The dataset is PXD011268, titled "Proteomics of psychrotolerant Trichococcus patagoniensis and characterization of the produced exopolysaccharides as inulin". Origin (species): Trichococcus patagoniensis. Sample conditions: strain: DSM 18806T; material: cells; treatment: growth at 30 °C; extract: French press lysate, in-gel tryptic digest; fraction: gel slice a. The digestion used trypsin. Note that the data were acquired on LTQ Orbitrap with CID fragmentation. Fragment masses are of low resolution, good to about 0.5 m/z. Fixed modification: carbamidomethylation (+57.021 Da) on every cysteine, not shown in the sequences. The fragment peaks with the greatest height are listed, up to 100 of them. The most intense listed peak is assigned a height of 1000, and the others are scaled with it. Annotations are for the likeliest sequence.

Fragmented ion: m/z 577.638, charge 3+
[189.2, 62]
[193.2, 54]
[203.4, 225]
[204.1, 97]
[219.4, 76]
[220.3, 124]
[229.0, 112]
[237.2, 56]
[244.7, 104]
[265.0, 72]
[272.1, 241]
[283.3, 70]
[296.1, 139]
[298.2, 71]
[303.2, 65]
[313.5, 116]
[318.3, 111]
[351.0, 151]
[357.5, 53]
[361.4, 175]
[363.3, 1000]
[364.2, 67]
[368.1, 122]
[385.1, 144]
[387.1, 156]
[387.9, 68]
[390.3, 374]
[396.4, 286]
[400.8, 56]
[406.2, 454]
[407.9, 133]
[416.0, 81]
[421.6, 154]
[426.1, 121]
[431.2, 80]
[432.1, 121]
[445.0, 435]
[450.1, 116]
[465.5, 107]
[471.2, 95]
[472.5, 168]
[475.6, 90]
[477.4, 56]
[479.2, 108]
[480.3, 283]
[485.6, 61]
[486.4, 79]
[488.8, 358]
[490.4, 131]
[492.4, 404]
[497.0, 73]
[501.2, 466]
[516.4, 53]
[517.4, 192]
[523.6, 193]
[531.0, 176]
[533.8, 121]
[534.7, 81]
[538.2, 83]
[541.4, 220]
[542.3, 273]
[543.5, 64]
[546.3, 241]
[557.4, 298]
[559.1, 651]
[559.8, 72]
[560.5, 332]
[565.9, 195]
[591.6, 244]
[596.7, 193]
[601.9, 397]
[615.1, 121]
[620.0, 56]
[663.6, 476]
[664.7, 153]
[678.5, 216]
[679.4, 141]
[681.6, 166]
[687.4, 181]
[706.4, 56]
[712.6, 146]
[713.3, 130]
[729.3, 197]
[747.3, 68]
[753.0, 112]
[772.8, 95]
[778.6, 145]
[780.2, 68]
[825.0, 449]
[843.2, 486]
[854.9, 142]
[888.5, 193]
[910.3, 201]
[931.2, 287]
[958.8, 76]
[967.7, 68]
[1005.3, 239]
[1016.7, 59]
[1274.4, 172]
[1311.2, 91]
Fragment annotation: 396.4 [y7^2]; 888.5 [y8]; 445.0 [y8^2]; 501.2 [y9^2]; 772.8 [y14^2]; 387.1 [b4]; 492.4 [y9-18^2]; 729.3 [y13^2 or b14^2]
Leading candidate: GESLDDLLPEAFAVVR (98%)
Formula: C77H123N19O26
Calculated monoisotopic mass: 1729.8887 Da
Explained intensity: 13%
Bond coverage: 5 of 15
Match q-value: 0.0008
Protein's organism: Trichococcus patagoniensis
Stretches of unproven order: G1-E2, S3-L4, D5-L7, E10-R16